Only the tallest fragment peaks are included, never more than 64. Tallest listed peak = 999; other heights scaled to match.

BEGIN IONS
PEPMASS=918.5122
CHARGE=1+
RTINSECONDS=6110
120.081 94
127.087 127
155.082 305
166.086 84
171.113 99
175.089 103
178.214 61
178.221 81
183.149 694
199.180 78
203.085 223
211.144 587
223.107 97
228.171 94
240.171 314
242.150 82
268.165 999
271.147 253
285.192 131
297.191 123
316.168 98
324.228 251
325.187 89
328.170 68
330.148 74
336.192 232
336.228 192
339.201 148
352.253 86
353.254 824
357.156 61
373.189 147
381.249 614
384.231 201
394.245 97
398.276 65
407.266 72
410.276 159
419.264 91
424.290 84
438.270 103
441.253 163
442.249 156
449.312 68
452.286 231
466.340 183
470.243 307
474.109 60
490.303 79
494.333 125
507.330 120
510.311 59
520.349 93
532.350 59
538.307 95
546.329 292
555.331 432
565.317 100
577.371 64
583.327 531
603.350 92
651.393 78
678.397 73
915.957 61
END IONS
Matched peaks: y1 at 166.09; y2 at 223.11; y3 at 336.19; y5 at 546.33; y6 at 603.35; b2 at 203.09; b3 at 316.17; b4 at 373.19; b5 at 470.24; b6 at 583.33; b6-H2O at 565.32; b7-H2O at 678.40; a2 at 175.09; a5 at 442.25; a6 at 555.33; int. IGP at 268.17; int. PII at 324.23; int. IGPI at 381.25; Imm-F at 120.08
Possible sequences: {"AMIGPIIGF": 0.99}
Modifications: none | Formula: C44H71N9O10S | Calculated mass: 917.5045 Da | Mass error: +0.5 ppm | Matched intensity: 41% | From protein: Solute carrier organic anion transporter family member 1B1 (SLCO1B1, Q9Y6L6) | Neutral mass: 917.505 Da

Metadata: This one is from Homo sapiens. Experimental condition: extract: HLA-I bound peptides (immunoprecipitation). These are peptides measured without any protease digest. MS/MS on Orbitrap Fusion Lumos, fragmentation by HCD.